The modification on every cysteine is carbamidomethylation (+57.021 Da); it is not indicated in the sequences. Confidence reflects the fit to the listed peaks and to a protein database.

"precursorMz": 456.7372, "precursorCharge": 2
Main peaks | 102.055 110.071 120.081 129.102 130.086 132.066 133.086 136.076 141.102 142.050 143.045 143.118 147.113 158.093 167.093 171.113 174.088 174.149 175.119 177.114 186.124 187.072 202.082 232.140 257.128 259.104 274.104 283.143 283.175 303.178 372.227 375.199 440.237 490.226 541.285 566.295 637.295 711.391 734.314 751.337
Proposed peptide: NSGITHAGR
Est. probability: 0.99
Alternatives: none found
Molecular formula: C36H61N15O13; Monoisotopic mass: 911.4573 Da; Precursor error: +2.8 ppm; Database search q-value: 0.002; Source protein: Suprabasin (SBSN, Q6UWP8); Taxon: Homo sapiens; Observed mass: 911.460 Da; Order not fixed by the main ion series: N1-S2
Fragment ions: 110.071 immonium H | 158.093 y1-NH3 | 174.088 a2 | 175.119 y1 | 202.082 b2 | 232.140 y2 | 259.104 b3 | 303.178 y3 | 440.237 y4 | 541.285 y5 | 711.391 y7

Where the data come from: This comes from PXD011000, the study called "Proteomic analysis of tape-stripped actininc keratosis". Derived from Homo sapiens. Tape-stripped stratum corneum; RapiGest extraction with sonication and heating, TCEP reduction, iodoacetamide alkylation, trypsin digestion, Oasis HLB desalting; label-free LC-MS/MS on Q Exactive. Conditions of this sample: material: skin stratum corneum (tape strip); clinical group: actinic keratosis lesion. The proteins were cleaved with trypsin. The peptide ions were fragmented by HCD; the mass spectrometer was Q Exactive.